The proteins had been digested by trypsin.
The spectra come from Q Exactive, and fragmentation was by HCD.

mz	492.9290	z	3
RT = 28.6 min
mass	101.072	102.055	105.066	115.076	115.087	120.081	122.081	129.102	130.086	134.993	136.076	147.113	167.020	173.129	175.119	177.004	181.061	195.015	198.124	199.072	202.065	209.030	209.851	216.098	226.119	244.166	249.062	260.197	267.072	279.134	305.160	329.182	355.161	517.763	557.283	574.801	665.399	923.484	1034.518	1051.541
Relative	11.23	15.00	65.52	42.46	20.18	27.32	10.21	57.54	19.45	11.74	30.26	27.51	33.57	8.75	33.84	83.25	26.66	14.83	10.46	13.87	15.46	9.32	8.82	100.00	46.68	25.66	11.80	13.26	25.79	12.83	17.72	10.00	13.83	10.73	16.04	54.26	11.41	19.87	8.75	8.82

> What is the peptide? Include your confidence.
SQLPQEEYNKLK
Estimated probability: 99%

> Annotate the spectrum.
| m/z | ion |
|---|---|
| 147.113 | y1 |
| 260.197 | y2 |
| 665.399 | y5 |
| 923.484 | y7 |
| 1051.541 | y8 |
| 574.801 | y9++ |
| 216.098 | b2 |
| 329.182 | b3 |
| 129.102 | y1-H2O |
| 130.086 | y1-NH3 |
| 1034.518 | y8-NH3 |
| 517.763 | y8-NH3++ |
| 199.072 | b2-NH3 |
| 355.161 | int PQE |
| 101.072 | imm Q |
| 102.055 | imm E |
| 136.076 | imm Y |

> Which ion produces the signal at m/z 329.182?
The m/z 329.182 peak is b3, meaning the first 3 residues (SQL), charge 1+.

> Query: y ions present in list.
y1, y2, y5, y7, y8 and y9.

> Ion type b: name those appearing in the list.
b2 and b3.

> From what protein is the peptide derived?
Uncharacterized protein (BOX15_Mlig008834g2, A0A267DLM2), residues 585 to 596; number of other genes with the same peptide: 2.